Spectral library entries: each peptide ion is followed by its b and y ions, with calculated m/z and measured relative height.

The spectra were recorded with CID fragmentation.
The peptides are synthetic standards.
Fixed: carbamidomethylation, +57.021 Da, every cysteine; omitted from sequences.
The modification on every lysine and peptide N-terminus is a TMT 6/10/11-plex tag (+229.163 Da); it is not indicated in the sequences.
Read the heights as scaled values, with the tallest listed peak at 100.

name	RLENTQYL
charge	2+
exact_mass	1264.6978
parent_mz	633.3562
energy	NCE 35
486.277	100 <b6++>
567.809	51 <b7++>
971.547	31 <b6>
295.165	9 <y2>
422.248	9 <b5++>
386.271	6 <b1>
499.355	6 <b2>
742.441	5 <b4>
843.489	5 <b5>
371.724	4 <b4++>
1134.610	2 <b7>

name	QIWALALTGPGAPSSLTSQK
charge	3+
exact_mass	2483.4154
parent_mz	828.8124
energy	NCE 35
1076.615	100 <y8>
651.367	50 <y11++>
538.811	26 <y8++>
912.550	26 <b6>
679.878	20 <y12++>
1025.635	20 <b7>
1126.682	19 <b8>
728.429	18 <b4>
376.276	17 <y1>
841.513	16 <b5>
1183.704	16 <b9>
692.414	14 <y4>
730.401	12 <y13++>
1408.815	12 <b12>
591.366	11 <y3>
805.498	11 <y5>
786.943	10 <y14++>
1147.652	9 <y9>
1301.726	9 <y11>
504.334	8 <y2>
657.392	7 <b3>
892.530	7 <y6>
574.330	5 <y9++>
879.004	5 <y16++>
471.313	4 <b2>
602.840	4 <y10++>
914.523	4 <y17++>
1358.748	4 <y12>
1007.562	3 <y18++>
1064.104	3 <y19++>
490.285	2 <y7++>
979.562	2 <y7>
1204.673	2 <y10>
1280.756	2 <b10>
1337.778	2 <b11>
1459.795	1 <y13>

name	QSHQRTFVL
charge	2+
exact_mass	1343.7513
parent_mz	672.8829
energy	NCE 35
557.801	100 <b7++>
607.336	96 <b8++>
987.537	33 <y8>
433.743	22 <b5++>
445.261	22 <b2>
358.229	20 <b1>
582.320	20 <b3>
484.267	16 <b6++>
900.505	15 <y7>
635.388	14 <y5>
710.378	13 <b4>
763.446	13 <y6>
355.693	6 <b4++>
1114.595	4 <b7>
866.479	3 <b5>
231.170	2 <y2>
479.286	2 <y4>
494.272	2 <y8++>
450.756	1 <y7++>